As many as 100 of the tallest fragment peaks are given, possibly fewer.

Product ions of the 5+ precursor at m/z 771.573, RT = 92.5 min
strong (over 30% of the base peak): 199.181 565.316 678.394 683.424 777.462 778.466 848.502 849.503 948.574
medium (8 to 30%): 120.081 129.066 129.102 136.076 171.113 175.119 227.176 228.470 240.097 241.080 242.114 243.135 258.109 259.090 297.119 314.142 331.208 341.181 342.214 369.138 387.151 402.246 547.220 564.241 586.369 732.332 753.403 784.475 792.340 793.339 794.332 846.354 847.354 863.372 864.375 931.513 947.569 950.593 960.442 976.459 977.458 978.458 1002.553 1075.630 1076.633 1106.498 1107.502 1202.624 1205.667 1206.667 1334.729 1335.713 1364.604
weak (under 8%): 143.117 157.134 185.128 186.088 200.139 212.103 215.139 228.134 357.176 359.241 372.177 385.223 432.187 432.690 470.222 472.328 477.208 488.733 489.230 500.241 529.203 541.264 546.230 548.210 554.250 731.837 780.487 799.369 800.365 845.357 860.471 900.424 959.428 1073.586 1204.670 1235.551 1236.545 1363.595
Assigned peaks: 175.119 is y1 +R, 359.241 is y3 +LA, 472.328 is y4 +L, 586.369 is y5 +N, 683.424 is y6 +P, 342.214 is y6^2, 784.475 is y7 +T, 800.365 is b13^2, 950.593 is y9-18, 120.081 is immonium F, 136.076 is immonium Y
Best hit: YCYYNETHKILGNTFGM(ox)CVLQDFEALTPNLLAR
How sure: about even
Neutral mass: 3852.829 Da
Likely co-fragmented peptide: QGQYSPMAIEEQVAVIYAGVR (3+), giving 186.088 is b2, 331.208 is y3, 402.246 is y4, 477.208 is b4, 564.241 is b5, 678.394 is y6, 777.462 is y7, 792.340 is b7, 848.502 is y8, 863.372 is b8, 947.569 is y9, 976.459 is b9, 1075.630 is y10, 1204.670 is y11

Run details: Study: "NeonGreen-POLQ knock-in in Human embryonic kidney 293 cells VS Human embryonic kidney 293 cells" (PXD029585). Sample source (organism): Homo sapiens. Sample details: strain: HEK-293T; material: nuclear extract; extract: mNeonGreen-Trap immunoprecipitation. Proteins were cut into peptides with trypsin. Acquired on Orbitrap Exploris 480 with HCD.